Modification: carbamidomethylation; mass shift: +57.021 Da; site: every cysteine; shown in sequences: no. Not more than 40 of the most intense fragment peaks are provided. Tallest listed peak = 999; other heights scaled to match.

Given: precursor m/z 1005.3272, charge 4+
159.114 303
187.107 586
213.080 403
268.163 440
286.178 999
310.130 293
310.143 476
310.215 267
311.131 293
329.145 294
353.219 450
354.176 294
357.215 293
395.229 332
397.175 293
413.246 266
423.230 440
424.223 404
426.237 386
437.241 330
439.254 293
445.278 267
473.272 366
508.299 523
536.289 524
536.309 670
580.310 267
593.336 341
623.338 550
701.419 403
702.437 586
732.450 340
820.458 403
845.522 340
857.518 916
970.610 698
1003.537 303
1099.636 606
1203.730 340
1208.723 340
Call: SVVALSPPDLLPVLYLSLNHLGPPQQGLELGVGDGVLLK
Match confidence: 60%
Alternatives: something unlisted (confidence 40%)
Measured neutral mass: 4017.280 Da
Peak annotations: 159.11 [a2]; 187.11 [b2]; 268.16 [b3-H2O]; 286.18 [b3]; 310.14 [int(PPD)]; 310.22 [int(LPV)]; 329.15 [int(GVGD)]; 354.18 [int(PQQ)]; 357.22 [b4]; 395.23 [int(LSPP)]; 397.18 [int(SPPD)]; 439.25 [int(PDLL)]; 536.31 [int(PPDLL)]; 701.42 [y7]; 857.52 [y9]; 970.61 [y10]; 1099.64 [y11]

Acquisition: Biological source: Homo sapiens. Recorded for this sample: material: induced pluripotent stem cells; strain: 32R1-P32. The peptides result from digestion with trypsin. For these measurements the instrument was TripleTOF 5600.